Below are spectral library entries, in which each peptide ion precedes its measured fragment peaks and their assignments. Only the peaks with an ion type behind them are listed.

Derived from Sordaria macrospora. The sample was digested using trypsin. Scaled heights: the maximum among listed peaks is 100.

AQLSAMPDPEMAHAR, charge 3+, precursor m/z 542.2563
m/z=159.077, h=3.1, label=internal SA | m/z=172.108, h=2.3, label=a2 | m/z=175.119, h=3.9, label=y1 | m/z=183.077, h=22.0, label=b2-17 | m/z=183.112, h=7.5, label=internal LS-18 |
m/z=185.092, h=5.7, label=internal PD-28 | m/z=199.107, h=2.7, label=internal PE-28 | m/z=200.103, h=43.4, label=b2 | m/z=201.123, h=4.5, label=internal LS | m/z=213.087, h=15.9, label=internal PD |
m/z=227.102, h=4.7, label=internal PE | m/z=254.150, h=20.7, label=internal LSA-18 | m/z=272.159, h=11.3, label=internal LSA | m/z=290.118, h=1.7, label=internal SAM | m/z=313.187, h=5.9, label=b3 |
m/z=406.197, h=16.1, label=y7(2+) | m/z=454.252, h=8.4, label=y4 | m/z=512.237, h=5.6, label=y9(2+) | m/z=577.755, h=1.1, label=y10(2+) | m/z=585.292, h=18.7, label=y5 |
m/z=714.331, h=7.0, label=y6 | m/z=794.359, h=1.8, label=y7-17 | m/z=811.384, h=100.0, label=y7 | m/z=926.412, h=8.8, label=y8 | m/z=1023.465, h=58.9, label=y9 |
m/z=1154.508, h=1.4, label=y10
P(correct): 99%

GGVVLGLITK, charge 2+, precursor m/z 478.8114
m/z=72.082, h=100.0, label=immonium V | m/z=84.082, h=3.6, label=immonium K-17 | m/z=86.097, h=23.5, label=immonium L/I | m/z=87.056, h=1.4, label=a2 | m/z=115.051, h=2.8, label=b2 |
m/z=129.102, h=8.4, label=y1-18 | m/z=130.086, h=1.5, label=y1-17 | m/z=147.113, h=6.6, label=y1 | m/z=171.112, h=2.0, label=internal LG | m/z=171.149, h=7.2, label=internal VV-28 |
m/z=185.165, h=9.9, label=internal VL-28 | m/z=186.124, h=10.3, label=a3 | m/z=187.144, h=1.0, label=internal IT-28 | m/z=199.144, h=4.4, label=internal VV | m/z=213.159, h=6.5, label=internal VL |
m/z=214.118, h=66.7, label=b3 | m/z=215.139, h=2.8, label=internal IT | m/z=230.149, h=4.4, label=y2-18 | m/z=248.160, h=30.1, label=y2 | m/z=270.182, h=4.2, label=internal VLG |
m/z=284.197, h=16.4, label=internal LGL | m/z=285.191, h=9.1, label=a4 | m/z=313.187, h=14.4, label=b4 | m/z=361.244, h=13.7, label=y3 | m/z=383.264, h=6.7, label=internal VLGL |
m/z=385.243, h=7.0, label=internal GLIT | m/z=397.280, h=3.7, label=internal LGLI | m/z=426.273, h=1.4, label=b5 | m/z=474.326, h=4.7, label=y4 | m/z=513.337, h=1.4, label=y5-18 |
m/z=531.350, h=56.9, label=y5 | m/z=644.433, h=63.7, label=y6 | m/z=743.502, h=36.1, label=y7
P(correct): 99%